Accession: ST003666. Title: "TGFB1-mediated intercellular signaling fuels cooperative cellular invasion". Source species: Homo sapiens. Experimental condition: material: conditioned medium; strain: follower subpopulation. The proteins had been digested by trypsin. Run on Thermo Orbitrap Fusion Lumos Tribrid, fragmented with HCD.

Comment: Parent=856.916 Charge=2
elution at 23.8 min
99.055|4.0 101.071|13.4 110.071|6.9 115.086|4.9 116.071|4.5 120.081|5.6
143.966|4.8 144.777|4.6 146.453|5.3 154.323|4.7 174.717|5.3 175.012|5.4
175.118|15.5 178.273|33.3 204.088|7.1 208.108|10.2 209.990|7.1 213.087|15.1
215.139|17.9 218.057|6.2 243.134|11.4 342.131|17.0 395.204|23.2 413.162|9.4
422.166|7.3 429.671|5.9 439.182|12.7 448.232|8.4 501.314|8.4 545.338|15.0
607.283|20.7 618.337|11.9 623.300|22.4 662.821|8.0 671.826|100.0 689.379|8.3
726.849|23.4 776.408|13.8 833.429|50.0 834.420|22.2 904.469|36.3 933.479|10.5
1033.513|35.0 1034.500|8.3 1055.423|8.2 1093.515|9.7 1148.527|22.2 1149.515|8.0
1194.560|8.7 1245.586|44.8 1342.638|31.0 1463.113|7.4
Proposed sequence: LEQPPDEAGSAAVC(+57.02)LR
Confidence in the match: 0.99
Molecular formula: C71H117N21O26S; Theoretical neutral mass: 1711.8199 Da; From protein: Fascin (FSCN1, Q16658); Protein positions: 48-63; Measured neutral mass: 1711.817 Da; Peptide ends: one end was not made by the enzyme; Residues the ladder does not order: L1-E2, A12-V13, C14-L15
Peaks accounted for: 671.826 y13^2; 833.429 y8; 1245.586 y12; 904.469 y9; 1033.513 y10; 1342.638 y13; 726.849 y14-H2O^2; 623.300 y12^2; 1148.527 y11; 215.139 a2; 342.131 internal-PDE; 175.118 y1; 213.087 internal-PD; 776.408 y7; 101.071 Imm-Q; 439.182 internal-PPDE; 618.337 y5; 243.134 b2; 448.232 y3; 689.379 y6; 1149.515 b12-NH3; 662.821 y13-H2O^2